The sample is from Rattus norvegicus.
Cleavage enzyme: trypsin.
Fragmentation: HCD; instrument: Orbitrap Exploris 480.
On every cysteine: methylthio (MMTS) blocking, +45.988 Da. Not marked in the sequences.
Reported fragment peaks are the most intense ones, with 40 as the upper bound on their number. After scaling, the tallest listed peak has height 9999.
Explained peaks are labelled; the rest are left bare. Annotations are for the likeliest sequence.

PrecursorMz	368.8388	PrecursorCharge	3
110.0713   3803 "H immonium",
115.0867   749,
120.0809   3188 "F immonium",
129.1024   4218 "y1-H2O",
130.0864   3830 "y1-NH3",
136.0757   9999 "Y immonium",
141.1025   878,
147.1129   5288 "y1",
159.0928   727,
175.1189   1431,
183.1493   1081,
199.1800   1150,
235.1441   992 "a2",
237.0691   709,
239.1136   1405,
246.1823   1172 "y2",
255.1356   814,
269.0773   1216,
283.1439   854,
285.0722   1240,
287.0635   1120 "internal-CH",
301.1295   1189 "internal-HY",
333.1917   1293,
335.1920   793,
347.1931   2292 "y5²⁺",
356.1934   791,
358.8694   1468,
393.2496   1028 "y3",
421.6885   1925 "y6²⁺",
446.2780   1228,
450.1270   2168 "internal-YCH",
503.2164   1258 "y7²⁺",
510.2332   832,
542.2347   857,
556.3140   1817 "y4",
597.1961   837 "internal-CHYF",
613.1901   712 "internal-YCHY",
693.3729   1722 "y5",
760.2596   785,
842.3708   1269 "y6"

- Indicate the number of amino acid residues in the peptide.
  Residues: 8.

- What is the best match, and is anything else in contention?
  1. VYCHYFVK (99%)

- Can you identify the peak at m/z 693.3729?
  The peak at m/z 693.3729 is y5: the last 5 residues (HYFVK), charge 1+.

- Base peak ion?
  The signal at m/z 136.0757 corresponds to Y immonium, namely the immonium ion of tyrosine.